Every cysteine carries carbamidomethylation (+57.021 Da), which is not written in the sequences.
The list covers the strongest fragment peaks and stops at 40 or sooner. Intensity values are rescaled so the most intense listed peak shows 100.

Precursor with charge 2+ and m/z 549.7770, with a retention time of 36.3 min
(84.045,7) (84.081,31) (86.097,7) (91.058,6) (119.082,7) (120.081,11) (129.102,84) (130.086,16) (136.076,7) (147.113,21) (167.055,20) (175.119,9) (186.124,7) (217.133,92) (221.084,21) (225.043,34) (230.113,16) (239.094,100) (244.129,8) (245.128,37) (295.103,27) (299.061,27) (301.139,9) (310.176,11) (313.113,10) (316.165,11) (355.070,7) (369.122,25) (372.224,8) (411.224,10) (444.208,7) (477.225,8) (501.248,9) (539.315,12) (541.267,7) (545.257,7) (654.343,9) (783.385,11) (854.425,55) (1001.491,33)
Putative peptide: PFAEDKTYK, 0.99
Monoisotopic mass: 1097.5393 Da
Error: +0.1 ppm
Explained intensity: 58%
Bonds covered: 8 of 8
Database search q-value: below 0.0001
Organism: Homo sapiens
Observed mass: 1097.539 Da
Residues whose order the peaks leave open: none
Interpreted peaks:
* 84.05 = Imm-E-H2O
* 84.08 = Imm-K-NH3
* 120.08 = Imm-F
* 129.10 = y1-H2O
* 130.09 = y1-NH3
* 136.08 = Imm-Y
* 147.11 = y1
* 217.13 = a2
* 244.13 = DK internal
* 245.13 = b2
* 310.18 = y2
* 316.17 = b3
* 411.22 = y3
* 444.21 = AEDK internal
* 501.25 = y8++
* 539.32 = y4
* 541.27 = precursor-NH3++
* 654.34 = y5
* 783.39 = y6
* 854.43 = y7
* 1001.49 = y8

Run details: Organisms in this study: Homo sapiens and Mus musculus. The digesting enzyme was trypsin. MS instrument: Q Exactive.